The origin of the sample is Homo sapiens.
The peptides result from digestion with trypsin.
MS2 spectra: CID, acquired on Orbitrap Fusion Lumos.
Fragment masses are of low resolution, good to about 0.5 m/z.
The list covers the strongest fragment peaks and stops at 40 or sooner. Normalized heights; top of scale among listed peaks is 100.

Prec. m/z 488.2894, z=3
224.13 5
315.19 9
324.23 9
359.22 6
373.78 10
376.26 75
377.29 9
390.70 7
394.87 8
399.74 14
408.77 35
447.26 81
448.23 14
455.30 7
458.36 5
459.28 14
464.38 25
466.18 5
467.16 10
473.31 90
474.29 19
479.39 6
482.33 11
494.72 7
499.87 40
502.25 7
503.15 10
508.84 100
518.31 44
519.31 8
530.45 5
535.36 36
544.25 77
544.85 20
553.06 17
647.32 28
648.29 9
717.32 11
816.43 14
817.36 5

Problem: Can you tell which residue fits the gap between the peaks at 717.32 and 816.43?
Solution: Peak-to-peak difference 99.11; matches valine (V), residue mass 99.07.

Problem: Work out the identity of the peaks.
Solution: {"y1": 376.26, "y2": 447.26, "y2²⁺": 224.13, "y3": 518.31, "y4": 647.32, "y4²⁺": 324.23, "y5²⁺": 373.78, "y7²⁺": 503.15, "b2": 459.28, "b4": 717.32, "b5": 816.43, "b5²⁺": 408.77, "b6²⁺": 473.31, "b7²⁺": 508.84, "b8²⁺": 544.25, "y4-H2O²⁺": 315.19, "b5-H2O²⁺": 399.74, "b6-H2O²⁺": 464.38, "b7-H2O²⁺": 499.87, "b8-H2O²⁺": 535.36, "precursor-H2O³⁺": 482.33, "y1 13C": 377.29, "y2 13C": 448.23, "y3 13C": 519.31, "y4 13C": 648.29, "b5 13C": 817.36}

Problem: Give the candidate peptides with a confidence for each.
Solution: {"TK[TMT6plex]EEVEAAK[TMT6plex]": 0.99}